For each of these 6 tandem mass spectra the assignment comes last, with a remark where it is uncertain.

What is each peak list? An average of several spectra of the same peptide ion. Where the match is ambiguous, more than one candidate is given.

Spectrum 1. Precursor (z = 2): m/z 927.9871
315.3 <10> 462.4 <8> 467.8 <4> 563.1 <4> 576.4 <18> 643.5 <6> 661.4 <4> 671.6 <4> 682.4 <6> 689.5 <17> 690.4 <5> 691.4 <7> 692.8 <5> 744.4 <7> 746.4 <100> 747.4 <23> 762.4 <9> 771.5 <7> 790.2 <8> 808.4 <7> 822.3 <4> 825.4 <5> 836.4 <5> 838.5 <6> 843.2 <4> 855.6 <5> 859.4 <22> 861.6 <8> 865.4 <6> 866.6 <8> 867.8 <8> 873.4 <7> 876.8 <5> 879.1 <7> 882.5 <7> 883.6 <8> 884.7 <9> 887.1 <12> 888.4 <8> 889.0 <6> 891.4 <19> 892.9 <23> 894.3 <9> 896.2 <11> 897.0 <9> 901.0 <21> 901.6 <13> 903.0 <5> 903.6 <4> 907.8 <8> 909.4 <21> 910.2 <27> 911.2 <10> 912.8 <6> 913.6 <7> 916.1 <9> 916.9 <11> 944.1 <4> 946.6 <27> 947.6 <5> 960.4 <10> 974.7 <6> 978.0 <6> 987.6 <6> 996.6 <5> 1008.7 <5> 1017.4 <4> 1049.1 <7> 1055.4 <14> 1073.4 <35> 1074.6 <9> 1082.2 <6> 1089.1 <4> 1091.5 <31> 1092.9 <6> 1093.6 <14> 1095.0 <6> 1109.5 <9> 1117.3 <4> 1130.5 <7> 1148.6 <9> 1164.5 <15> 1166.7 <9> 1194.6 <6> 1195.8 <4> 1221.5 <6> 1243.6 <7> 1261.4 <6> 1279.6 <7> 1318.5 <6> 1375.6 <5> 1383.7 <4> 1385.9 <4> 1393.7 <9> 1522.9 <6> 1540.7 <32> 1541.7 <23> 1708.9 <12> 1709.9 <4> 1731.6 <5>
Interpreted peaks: y7 (746.4), b14 (1540.7), b10-H2O (1091.5), y9 (946.6), b14 13C (1541.7), y7 13C (747.4), y8 (859.4), b8 (909.4), b8-H2O (891.4), y5 (576.4), y6 (689.5), y10 (1093.6), b16 (1708.9), y3 (315.3), b7 (762.4), b13 (1393.7), b10 (1109.5), b11 (1166.7), b11-H2O (1148.6), y4 (462.4), b7-H2O (744.4), b12 (1279.6), y11 (1194.6), b6-H2O (643.5), b14-H2O (1522.9), b9 (996.6), y6 13C (690.4), y9 13C (947.6), b16 13C (1709.9), b6 (661.4)
Suggested sequence: VLFATETFSIGLNM(ox)PAK
Estimated probability: 0.99
Other candidates: none in contention

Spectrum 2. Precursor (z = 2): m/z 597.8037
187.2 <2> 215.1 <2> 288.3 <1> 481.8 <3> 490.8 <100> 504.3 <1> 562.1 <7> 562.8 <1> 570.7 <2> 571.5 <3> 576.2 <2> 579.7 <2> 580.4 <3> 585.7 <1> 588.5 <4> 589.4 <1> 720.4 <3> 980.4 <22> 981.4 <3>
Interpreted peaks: y8²⁺ (490.8), y8 (980.4), b5 (562.1), y8-H2O²⁺ (481.8), y6 (720.4), y8 13C (981.4), b2 (215.1), a2 (187.2), y4 (504.3)
Suggested sequence: TLPYSESEIR
Estimated probability: 0.99
Other candidates: none in contention

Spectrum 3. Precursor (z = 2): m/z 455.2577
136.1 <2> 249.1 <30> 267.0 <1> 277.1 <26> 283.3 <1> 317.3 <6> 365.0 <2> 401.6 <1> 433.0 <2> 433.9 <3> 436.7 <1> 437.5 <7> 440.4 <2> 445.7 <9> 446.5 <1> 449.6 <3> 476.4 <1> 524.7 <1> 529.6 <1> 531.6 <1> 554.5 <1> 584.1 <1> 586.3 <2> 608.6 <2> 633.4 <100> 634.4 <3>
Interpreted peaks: y5 (633.4), a2 (249.1), b2 (277.1), y5²⁺ (317.3), y5 13C (634.4)
Suggested sequence: YLPEFIK
Estimated probability: 0.45
Other candidates: none in contention

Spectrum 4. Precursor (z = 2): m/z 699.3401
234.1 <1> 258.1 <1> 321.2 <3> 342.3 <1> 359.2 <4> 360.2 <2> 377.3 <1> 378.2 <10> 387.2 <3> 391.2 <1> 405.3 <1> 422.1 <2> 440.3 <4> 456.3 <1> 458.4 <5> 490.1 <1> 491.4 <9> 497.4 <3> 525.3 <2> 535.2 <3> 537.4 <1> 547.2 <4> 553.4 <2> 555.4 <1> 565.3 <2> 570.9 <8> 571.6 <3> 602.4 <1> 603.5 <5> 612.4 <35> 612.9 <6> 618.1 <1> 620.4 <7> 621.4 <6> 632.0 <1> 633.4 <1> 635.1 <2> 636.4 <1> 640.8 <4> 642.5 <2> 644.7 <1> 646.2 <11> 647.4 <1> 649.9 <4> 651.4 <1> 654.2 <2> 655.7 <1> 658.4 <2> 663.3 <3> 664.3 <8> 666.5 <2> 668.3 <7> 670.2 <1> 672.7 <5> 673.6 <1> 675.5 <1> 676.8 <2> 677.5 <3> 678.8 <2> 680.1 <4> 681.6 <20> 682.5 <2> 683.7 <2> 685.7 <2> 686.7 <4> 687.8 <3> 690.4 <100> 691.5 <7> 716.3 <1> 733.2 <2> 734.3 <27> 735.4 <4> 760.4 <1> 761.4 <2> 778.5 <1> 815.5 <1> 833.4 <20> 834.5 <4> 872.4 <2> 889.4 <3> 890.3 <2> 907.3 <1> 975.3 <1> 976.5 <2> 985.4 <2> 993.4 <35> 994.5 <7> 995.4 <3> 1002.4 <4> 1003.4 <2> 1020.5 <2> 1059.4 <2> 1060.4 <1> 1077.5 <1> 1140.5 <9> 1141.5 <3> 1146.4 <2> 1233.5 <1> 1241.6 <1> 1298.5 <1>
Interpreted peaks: p-H2O²⁺ (690.4), y11-H2O²⁺ (612.4), y9 (993.4), y7 (734.3), y8 (833.4), b6-H2O (646.2), y4 (378.2), y10 (1140.5), y5 (491.4), b6 (664.3), y10²⁺ (570.9), y9 13C (994.5), y6 (620.4), b5-H2O (547.2), y7 13C (735.4), b9-H2O (1002.4), y8 13C (834.5), y12²⁺ (649.9), y3 (321.2), y10 13C (1141.5), b8-H2O (889.4), b4-H2O (387.2), y9²⁺ (497.4), b9 (1020.5), y9-NH3 (976.5), b10-H2O (1059.4)
Suggested sequence: VGTFC(cam)VNELGSSK
Estimated probability: 0.99
Other candidates: none in contention

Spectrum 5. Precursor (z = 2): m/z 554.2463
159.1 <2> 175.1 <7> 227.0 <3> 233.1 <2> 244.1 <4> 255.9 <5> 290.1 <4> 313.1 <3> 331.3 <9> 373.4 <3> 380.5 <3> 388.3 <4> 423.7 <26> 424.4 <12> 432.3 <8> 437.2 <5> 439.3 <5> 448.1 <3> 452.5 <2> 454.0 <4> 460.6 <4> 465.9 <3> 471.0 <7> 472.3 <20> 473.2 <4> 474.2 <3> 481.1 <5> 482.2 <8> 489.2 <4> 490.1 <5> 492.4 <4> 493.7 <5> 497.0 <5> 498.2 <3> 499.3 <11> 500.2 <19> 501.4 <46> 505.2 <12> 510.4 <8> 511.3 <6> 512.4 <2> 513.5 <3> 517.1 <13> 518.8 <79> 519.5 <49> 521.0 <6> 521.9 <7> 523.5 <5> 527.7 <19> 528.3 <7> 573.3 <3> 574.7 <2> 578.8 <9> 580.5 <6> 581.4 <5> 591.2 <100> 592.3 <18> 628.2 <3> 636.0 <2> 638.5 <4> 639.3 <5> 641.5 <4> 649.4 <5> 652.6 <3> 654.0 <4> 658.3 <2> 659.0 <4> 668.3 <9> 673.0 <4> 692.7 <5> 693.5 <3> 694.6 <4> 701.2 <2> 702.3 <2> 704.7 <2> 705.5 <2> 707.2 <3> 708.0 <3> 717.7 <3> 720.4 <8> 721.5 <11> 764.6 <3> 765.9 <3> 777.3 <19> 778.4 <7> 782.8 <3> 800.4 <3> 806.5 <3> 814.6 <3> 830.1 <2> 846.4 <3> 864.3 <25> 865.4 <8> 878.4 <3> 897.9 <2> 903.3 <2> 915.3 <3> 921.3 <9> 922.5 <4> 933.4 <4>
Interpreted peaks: y5 (591.2), y8-H2O²⁺ (423.7), y8 (864.3), y7 (777.3), y5 13C (592.3), b5 (517.1), y9 (921.3), y6 (720.4), y8 13C (865.4), y7 13C (778.4), y1 (175.1), y3 (437.2), b2 (244.1), y2 (290.1), y5-H2O (573.3), b9-H2O (915.3), b3-H2O (313.1), y6-H2O (702.3), y9-H2O (903.3)
Suggested sequence: WGSGEGPFDR
Estimated probability: 0.99
Other candidates: none in contention

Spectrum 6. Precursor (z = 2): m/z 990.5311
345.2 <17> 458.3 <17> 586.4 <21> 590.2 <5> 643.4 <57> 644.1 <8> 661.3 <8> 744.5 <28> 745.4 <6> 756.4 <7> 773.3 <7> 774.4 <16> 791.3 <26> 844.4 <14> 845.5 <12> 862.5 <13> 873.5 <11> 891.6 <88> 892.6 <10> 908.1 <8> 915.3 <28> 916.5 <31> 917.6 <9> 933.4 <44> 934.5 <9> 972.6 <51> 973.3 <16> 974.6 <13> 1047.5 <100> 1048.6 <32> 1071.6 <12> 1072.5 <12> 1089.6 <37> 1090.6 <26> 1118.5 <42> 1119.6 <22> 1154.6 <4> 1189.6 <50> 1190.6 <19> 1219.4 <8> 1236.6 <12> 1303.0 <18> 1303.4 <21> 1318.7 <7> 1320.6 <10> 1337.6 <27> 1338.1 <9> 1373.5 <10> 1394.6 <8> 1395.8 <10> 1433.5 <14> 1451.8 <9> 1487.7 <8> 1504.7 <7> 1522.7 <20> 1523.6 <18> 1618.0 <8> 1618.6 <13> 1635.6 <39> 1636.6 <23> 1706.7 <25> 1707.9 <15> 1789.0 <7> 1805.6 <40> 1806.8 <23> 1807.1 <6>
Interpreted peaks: y11 (1047.5), y9 (891.6), y7 (643.4), y13 (1189.6), b9 (933.4), y12 (1118.5), b19 (1805.6), b17 (1635.6), b11 (1089.6), y11 13C (1048.6), b9-NH3 (916.5), b9-H2O (915.3), y8 or y16²⁺ (744.5), b13 (1337.6), b7 (791.3), b11 13C (1090.6), b18 (1706.7), b17 13C (1636.6), y12 13C (1119.6), y6 (586.4), b16 (1522.7), y13 13C (1190.6), b16 13C (1523.6), y4 (458.3), y3 (345.2), b7-NH3 (774.4), b10-NH3 (973.3), b8-H2O (844.4), b15-H2O (1433.5), b17-NH3 (1618.6), b8 (862.5), b11-H2O (1071.6), b12 (1236.6), y9-H2O or y18-H2O²⁺ (873.5), y9 13C (892.6), b13-NH3 (1320.6), y15 (1373.5), b15 (1451.8), b9-NH3 13C (917.6), b9 13C (934.5), b14 (1394.6), b12-NH3 (1219.4), b6-NH3 (661.3), y16 (1487.7), b19-NH3 (1789.0), b16-H2O (1504.7), b7-H2O (773.3), b5-NH3 (590.2)
Suggested sequence: TDIYNAIAAGVFTGGALAVR
Estimated probability: 0.99
Other candidates: none in contention

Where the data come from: Organism(s): Schizosaccharomyces pombe. Precursor fragmentation: CID. Fragment m/z values are accurate only to about 0.5.